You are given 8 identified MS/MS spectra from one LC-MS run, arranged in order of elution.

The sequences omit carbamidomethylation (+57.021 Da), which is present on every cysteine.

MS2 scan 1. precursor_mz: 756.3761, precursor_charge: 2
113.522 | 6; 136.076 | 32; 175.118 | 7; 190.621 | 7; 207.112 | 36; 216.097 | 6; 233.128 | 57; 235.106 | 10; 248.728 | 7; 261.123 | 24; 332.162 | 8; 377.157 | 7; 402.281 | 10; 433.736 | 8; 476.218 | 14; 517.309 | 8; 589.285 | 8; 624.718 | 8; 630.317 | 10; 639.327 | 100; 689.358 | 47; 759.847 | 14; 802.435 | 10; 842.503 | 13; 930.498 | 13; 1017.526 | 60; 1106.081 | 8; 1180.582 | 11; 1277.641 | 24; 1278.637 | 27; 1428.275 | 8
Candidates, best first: {"AYPYSQIGDDKVR": "99%"}
Monoisotopic mass: 1510.7416 Da
Neutral mass: 1510.738 Da
Order not shown by the fragments: A1-Y2, G8-D9, K11-V12
Peak labels:
y1 +R 175.118
y3 +KV 402.281
y4 +D 517.309
y6 +GD 689.358
y7 +I 802.435
y8 +Q 930.498
y9 +S 1017.526
y10 +Y 1180.582
y11 +P 1277.641
y11^2 639.327
b2 +AY 235.106
b3 +P 332.162
y11-H2O^2 630.317
a2 207.112
internal SQ 216.097
internal YP-CO 233.128
internal YP 261.123
imm(Y) 136.076
y11 isotope 1278.637

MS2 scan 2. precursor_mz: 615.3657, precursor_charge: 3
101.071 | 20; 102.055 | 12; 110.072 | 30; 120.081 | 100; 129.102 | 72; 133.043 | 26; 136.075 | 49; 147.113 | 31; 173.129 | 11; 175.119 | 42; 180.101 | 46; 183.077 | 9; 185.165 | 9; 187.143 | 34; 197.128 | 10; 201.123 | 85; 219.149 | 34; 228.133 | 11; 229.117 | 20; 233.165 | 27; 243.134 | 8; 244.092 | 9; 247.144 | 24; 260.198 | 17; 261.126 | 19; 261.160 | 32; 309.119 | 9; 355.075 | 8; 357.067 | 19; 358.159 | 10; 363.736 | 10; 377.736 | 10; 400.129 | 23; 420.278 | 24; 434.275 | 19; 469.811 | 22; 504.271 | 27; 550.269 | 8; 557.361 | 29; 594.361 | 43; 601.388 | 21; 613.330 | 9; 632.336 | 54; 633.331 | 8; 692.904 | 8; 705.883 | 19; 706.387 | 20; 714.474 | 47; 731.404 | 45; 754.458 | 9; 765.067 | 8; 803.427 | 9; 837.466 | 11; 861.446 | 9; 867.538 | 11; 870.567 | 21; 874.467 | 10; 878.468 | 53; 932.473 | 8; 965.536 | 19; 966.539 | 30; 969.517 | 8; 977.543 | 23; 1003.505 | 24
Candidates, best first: {"KGFKPPVLVFVQSIER": "90%"}
Monoisotopic mass: 1843.0720 Da
Neutral mass: 1843.075 Da
Order not shown by the fragments: K1-V7, S13-E15
Peak labels:
y1 +R 175.119
y4 +SIE 504.271
y5 +Q 632.336
y6 +V 731.404
y7 +F 878.468
y8 +V 977.543
b7 754.458
b7^2 377.736
b8 +L 867.538
b8^2 434.275
y7-NH3 861.446
imm(Q) 101.071
imm(E) 102.055
imm(F) 120.081

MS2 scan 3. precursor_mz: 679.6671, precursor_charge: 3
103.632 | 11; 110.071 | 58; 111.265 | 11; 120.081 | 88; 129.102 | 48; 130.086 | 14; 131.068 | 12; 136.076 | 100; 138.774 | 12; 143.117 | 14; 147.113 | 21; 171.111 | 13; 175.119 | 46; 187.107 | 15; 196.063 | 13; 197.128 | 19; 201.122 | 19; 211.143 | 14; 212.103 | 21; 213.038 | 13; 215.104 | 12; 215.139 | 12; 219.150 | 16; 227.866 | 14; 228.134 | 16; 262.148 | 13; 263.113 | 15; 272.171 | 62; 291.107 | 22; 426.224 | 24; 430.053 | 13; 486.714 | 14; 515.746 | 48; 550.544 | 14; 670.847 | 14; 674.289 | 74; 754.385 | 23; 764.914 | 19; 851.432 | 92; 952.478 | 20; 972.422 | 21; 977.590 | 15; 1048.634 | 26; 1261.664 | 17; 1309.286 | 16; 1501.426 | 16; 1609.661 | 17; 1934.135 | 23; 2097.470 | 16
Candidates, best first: {"RECEVPNSLTPADVFFR": "90%"}
Monoisotopic mass: 2035.9786 Da
Neutral mass: 2035.979 Da
Order not shown by the fragments: R1-V5, P6-S8, A12-F16
Peak labels:
y1 +R 175.119
y6 754.385
y7 +P 851.432
y7^2 426.224
y8 +T 952.478
b5 674.289
b8 +PNS 972.422
b8^2 486.714
imm(F) 120.081

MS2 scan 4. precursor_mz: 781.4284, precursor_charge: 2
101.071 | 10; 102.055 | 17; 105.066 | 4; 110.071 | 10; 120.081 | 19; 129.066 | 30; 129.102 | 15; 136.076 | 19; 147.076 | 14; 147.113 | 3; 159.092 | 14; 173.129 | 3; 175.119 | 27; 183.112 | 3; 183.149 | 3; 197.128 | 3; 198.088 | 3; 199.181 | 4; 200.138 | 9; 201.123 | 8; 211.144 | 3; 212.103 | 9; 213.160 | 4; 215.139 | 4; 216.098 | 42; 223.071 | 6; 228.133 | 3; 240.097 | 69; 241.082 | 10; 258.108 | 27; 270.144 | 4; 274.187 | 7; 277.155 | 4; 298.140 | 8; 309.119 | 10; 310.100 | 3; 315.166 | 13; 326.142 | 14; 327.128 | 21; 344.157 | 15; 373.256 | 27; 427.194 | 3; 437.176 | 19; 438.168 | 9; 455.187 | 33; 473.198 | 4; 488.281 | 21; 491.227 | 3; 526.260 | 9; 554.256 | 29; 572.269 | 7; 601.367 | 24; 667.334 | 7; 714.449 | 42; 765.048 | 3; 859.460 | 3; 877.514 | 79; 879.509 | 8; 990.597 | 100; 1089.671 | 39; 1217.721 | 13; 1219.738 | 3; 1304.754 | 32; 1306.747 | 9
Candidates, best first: {"EQSQVLYLLDVVR": "99%"}
Monoisotopic mass: 1560.8512 Da
Neutral mass: 1560.842 Da
Order not shown by the fragments: E1-Q2
Peak labels:
y1 +R 175.119
y2 +V 274.187
y3 +V 373.256
y4 +D 488.281
y5 +L 601.367
y6 +L 714.449
y7 +Y 877.514
y8 +L 990.597
y9 +V 1089.671
y10 +Q 1217.721
y11 +S 1304.754
b2 +EQ 258.108
b4 +SQ 473.198
b5 +V 572.269
b2-H2O 240.097
b2-NH3 241.082
b3-H2O 327.128
b4-H2O 455.187
b5-H2O 554.256
b6-H2O 667.334
a1 102.055
internal QS-H2O 198.088
internal QV-CO 200.138
internal VL 213.160
internal QS 216.098
internal QV 228.133
internal LY 277.155
internal SQV 315.166
internal QSQ 344.157
imm(Q) 101.071
imm(Y) 136.076

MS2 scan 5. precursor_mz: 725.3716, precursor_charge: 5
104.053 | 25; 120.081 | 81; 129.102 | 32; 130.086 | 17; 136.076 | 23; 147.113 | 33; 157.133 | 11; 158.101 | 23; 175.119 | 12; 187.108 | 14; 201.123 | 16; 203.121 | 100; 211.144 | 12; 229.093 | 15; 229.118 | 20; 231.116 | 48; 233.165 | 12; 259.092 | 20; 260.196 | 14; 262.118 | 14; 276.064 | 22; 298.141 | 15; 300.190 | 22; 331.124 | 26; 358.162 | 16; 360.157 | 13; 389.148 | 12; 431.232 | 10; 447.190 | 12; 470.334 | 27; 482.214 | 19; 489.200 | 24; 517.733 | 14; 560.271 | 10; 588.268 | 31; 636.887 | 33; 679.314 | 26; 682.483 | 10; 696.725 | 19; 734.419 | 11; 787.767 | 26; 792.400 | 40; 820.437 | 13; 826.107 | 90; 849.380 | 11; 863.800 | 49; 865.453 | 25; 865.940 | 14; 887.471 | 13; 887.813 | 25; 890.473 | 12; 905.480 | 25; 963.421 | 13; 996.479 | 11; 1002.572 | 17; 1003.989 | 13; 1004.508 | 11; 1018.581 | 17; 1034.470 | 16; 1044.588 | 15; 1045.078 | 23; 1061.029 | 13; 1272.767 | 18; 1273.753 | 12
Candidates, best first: {"MVEEVFNNAIDCLSDEDKKLPQVEHVLPLLK": "99%"}
Monoisotopic mass: 3621.8423 Da
Neutral mass: 3621.822 Da
Order not shown by the fragments: M1-V2, F6-N7, S14-L20, P21-H25, V26-L27, P28-L29
Peak labels:
y1 +K 147.113
y2 +L 260.196
y4 +PL 470.334
y6 +VL 682.483
y11 1272.767
y11^2 636.887
y18^2 1044.588
y18^3 696.725
y19^3 +L 734.419
y20^3 +C 787.767
y21^3 +D 826.107
y22^3 +I 863.800
y23^3 +A 887.471
b2 +MV 231.116
b3 +E 360.157
b4 +E 489.200
b5 +V 588.268
b7 +FN 849.380
b8 +N 963.421
y1-H2O 129.102
y1-NH3 130.086
a2 203.121
a5 560.271
internal LS 201.123
internal LP 211.144
internal NN 229.093
internal VE 229.118
internal EE 259.092
internal FN 262.118
internal DC 276.064
internal VEE 358.162
internal IDC 389.148
imm(M) 104.053
imm(F) 120.081
y23^3 isotope 887.813

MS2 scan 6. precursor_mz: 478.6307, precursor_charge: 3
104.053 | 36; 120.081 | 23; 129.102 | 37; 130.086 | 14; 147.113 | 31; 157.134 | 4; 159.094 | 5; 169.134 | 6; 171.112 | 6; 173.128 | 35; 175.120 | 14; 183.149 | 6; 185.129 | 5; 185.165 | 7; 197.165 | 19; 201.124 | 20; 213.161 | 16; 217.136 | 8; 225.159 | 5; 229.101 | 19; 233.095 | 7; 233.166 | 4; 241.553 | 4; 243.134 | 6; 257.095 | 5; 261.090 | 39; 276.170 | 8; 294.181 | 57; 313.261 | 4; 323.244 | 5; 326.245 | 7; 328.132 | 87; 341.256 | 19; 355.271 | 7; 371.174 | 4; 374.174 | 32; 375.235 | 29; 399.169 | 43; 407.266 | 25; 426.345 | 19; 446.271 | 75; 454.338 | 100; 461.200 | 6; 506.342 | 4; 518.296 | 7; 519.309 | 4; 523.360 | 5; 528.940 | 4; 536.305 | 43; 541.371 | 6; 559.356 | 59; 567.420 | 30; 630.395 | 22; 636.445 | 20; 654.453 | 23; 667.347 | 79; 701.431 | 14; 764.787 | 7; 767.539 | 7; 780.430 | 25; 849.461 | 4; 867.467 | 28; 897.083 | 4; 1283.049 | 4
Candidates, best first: {"KLVIISLMELFK": "99%"}
Monoisotopic mass: 1432.8727 Da
Neutral mass: 1432.870 Da
Order not shown by the fragments: K1-V3
Peak labels:
y1 +K 147.113
y2 +F 294.181
y3 +L 407.266
y4 +E 536.305
y5 +M 667.347
y6 +L 780.430
y7 +S 867.467
b3 +KLV 341.256
b4 +I 454.338
b5 +I 567.420
b6 +S 654.453
b7 +L 767.539
y1-H2O 129.102
y1-NH3 130.086
y2-H2O 276.170
y4-H2O 518.296
y7-H2O 849.461
b2-NH3 225.159
b3-H2O 323.244
b6-H2O 636.445
a3 313.261
a4 426.345
internal IS-CO 173.128
internal LV-CO 185.165
internal IS 201.124
internal LV 213.161
internal ME-CO 233.095
internal EL 243.134
internal ME 261.090
internal LVI 326.245
internal LME 374.174
imm(M) 104.053
imm(F) 120.081

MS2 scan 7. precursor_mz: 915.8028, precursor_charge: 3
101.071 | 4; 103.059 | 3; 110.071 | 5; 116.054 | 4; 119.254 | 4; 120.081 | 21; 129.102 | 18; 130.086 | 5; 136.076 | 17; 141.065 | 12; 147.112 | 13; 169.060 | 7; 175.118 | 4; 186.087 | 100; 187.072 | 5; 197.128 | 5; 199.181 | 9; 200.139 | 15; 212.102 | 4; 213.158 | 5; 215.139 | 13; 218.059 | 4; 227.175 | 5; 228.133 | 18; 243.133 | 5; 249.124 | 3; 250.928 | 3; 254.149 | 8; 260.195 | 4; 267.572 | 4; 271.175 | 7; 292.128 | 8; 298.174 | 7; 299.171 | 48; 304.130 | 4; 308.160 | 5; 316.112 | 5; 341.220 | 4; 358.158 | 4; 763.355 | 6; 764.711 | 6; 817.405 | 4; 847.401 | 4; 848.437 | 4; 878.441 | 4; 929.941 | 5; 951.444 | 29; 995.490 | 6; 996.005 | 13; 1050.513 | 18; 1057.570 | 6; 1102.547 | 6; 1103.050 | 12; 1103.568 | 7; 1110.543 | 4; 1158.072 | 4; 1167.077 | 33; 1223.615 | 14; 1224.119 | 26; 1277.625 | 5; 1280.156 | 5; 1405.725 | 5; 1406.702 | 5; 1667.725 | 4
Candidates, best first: {"ANILEDVNLDELKNLVSTQCSELK": "90%"}
Monoisotopic mass: 2744.3902 Da
Neutral mass: 2744.387 Da
Order not shown by the fragments: A1-N2, L4-E5, D6-V7, N8-E22
Peak labels:
y1 +K 147.112
y2 +L 260.195
y17^2 996.005
y19^2 +DV 1103.050
y21^2 +LE 1224.119
b2 +AN 186.087
b3 +I 299.171
y1-H2O 129.102
y1-NH3 130.086
y7-H2O 847.401
b2-NH3 169.060
a3 271.175
internal NIL 341.220
internal LED 358.158
imm(Q) 101.071

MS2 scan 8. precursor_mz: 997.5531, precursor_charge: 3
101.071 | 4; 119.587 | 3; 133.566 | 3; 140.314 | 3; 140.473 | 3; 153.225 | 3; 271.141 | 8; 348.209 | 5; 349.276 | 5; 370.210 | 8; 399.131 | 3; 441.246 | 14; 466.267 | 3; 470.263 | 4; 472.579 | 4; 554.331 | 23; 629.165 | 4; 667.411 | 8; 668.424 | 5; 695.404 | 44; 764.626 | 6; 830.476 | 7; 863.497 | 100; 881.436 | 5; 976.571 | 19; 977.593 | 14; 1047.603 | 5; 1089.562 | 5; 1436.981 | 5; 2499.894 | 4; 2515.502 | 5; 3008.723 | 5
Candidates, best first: {"AAQVALLYLQELAEELSTALPAPPLSGPK": "90%"}
Monoisotopic mass: 2989.6376 Da
Neutral mass: 2989.637 Da
Order not shown by the fragments: A1-Q3, L9-T18, P21-A22, P23-K29
Peak labels:
y7 695.404
y7^2 348.209
y9 +PA 863.497
y10 +L 976.571
y11 +A 1047.603
b3 +AAQ 271.141
b4 +V 370.210
b5 +A 441.246
b6 +L 554.331
b7 +L 667.411
b8 +Y 830.476
imm(Q) 101.071

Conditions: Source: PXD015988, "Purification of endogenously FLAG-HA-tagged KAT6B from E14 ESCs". Organism: Mus musculus. The sample: strain: E14 embryonic stem cells; material: nuclear extract; genotype: endogenous N-terminal FLAG-HA-tagged Kat6b; treatment: FLAG affinity purification, bait KAT6B; extract: anti-FLAG pull-down eluate, in-gel trypsin digest. Protein digestion was performed with trypsin. The instrument was Orbitrap Fusion Lumos, and the fragmentation method was HCD.